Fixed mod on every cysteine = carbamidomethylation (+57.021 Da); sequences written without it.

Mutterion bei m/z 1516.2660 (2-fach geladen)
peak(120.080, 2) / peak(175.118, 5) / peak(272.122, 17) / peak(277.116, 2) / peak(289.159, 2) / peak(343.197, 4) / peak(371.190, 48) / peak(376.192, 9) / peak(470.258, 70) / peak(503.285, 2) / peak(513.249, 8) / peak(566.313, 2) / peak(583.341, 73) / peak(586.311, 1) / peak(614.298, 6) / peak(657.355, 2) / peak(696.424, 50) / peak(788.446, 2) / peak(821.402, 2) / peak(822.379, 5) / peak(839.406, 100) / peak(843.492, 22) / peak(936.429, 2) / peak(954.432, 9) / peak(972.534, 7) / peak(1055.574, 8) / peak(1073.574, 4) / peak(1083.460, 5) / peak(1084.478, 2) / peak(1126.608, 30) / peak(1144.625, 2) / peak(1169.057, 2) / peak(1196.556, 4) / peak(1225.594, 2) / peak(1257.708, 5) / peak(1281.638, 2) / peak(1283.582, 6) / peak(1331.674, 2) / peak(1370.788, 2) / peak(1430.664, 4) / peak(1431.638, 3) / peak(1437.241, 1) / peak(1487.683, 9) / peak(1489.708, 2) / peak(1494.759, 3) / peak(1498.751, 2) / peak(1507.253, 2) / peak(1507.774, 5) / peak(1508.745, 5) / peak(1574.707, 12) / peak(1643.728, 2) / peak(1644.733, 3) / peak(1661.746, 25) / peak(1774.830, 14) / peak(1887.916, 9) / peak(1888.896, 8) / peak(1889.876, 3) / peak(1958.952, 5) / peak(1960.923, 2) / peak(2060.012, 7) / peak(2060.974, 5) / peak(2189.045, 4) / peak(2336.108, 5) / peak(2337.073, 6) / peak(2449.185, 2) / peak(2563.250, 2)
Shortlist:
1. (carb)-DLVVLLFETALLSSGFSLEDPQTHSNR - 99%
Modified residues: carbamylation on the N-terminus
Formula: C134H211N35O45
Error: -4.1 ppm
Organism: Homo sapiens
Observed mass: 3030.517 Da
Peak assignments: 120.08 immonium F; 175.12 y1; 272.12 b2; 277.12 int. FE; 289.16 y2; 343.20 a3; 371.19 b3; 376.19 y3; 470.26 b4; 503.29 int. LLFE; 513.25 y4; 583.34 b5; 614.30 y5; 696.42 b6; 821.40 y7-H2O; 822.38 y7-NH3; 839.41 y7; 843.49 b7; 936.43 y8-H2O; 954.43 y8; 972.53 b8; 1055.57 b9-H2O; 1073.57 b9; 1083.46 y9; 1126.61 b10-H2O; 1144.63 b10; 1196.56 y10; 1257.71 b11; 1281.64 y23++; 1283.58 y11; 1370.79 b12; 1430.66 y12; 1437.24 y26++; 1487.68 y13; 1507.25 precursor-H2O++; 1574.71 y14; 1643.73 y15-H2O; 1644.73 y15-NH3; 1661.75 y15; 1774.83 y16; 1887.92 y17; 1958.95 y18; 2060.01 y19; 2189.05 y20; 2336.11 y21; 2449.19 y22

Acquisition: The sample under study is from Homo sapiens. Sample conditions: run type: fraction series; strain: HEK293; material: cells; dose: 1 mg peptide; fraction: 01. Protein digestion was performed with trypsin. The data were collected using HCD fragmentation.